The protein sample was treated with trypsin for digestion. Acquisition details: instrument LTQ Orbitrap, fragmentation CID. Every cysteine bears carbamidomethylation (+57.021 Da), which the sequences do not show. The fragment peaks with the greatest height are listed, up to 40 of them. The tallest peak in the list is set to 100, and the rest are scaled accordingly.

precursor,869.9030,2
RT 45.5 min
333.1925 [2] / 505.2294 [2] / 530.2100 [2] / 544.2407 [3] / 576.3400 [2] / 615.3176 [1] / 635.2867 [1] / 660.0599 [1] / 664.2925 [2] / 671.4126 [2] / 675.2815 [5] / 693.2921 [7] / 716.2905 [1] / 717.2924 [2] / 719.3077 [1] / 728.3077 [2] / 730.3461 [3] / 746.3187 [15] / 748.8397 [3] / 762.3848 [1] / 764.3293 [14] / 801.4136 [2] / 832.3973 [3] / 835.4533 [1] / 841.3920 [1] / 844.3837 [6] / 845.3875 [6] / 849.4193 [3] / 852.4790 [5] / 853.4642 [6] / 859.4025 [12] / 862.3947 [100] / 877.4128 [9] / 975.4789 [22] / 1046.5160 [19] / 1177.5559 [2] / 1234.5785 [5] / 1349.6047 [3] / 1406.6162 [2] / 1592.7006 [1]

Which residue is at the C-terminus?
K, lysine.

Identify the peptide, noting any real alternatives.
ELFDGMAIPTSEDWK - 99%

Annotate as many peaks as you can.
862.3947: y7; 975.4789: y8; 1046.5160: y9; 746.3187: b7-H2O; 764.3293: b7; 859.4025: b8-H2O; 877.4128: b8; 693.2921: b6; 845.3875: y7-H2O+i; 844.3837: y7-H2O; 1234.5785: y11; 675.2815: b6-H2O; 849.4193: a8; 1349.6047: y12; 544.2407: b5-H2O; 748.8397: y13^2; 1406.6162: b13; 1177.5559: y10; 333.1925: y2; 664.2925: y5; 505.2294: b4; 530.2100: internal-PTSED; 716.2905: internal-PTSEDW; 1592.7006: b14

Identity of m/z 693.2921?
You are looking at b6 at m/z 693.2921, which corresponds to the first 6 residues (ELFDGM), charge 1+.